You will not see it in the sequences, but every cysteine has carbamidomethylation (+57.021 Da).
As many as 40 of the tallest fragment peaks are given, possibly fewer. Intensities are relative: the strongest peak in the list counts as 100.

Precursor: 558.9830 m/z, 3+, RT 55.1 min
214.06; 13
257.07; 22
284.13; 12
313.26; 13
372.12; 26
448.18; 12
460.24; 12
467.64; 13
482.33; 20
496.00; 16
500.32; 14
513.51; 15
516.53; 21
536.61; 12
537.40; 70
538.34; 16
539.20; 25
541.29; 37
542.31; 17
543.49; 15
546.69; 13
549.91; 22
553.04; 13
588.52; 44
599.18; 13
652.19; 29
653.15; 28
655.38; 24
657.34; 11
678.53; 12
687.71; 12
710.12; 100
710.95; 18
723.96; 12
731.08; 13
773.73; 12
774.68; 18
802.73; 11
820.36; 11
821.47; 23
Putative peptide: AGQDGAVISLILPHQR
Posterior probability: 99%
Mods: none; Elemental formula: C73H123N23O22; Theoretical neutral mass: 1673.9213 Da; Explained intensity: 49%; Bond coverage: 9 of 15; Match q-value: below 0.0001; Measured neutral mass: 1673.927 Da; Residues the ladder does not order: G5-A6, S9-I11, P13-R16
Assigned peaks:
537.40: y4
482.33: y8^2+
539.20: y9^2+
588.52: y10^2+
710.12: y13^2+
516.53: y14^3+
802.73: y15^2+
257.07: b3
372.12: b4
500.32: b6
599.18: b7
513.51: b11^2+
553.04: parent-18^3+
538.34: y4 13C

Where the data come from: Source species: Cutibacterium granulosum DSM 20700. Proteins were subjected to digestion with trypsin. Spectra were acquired by CID fragmentation; the instrument was Orbitrap Fusion Lumos. The fragment scans are low resolution (about ±0.5 m/z).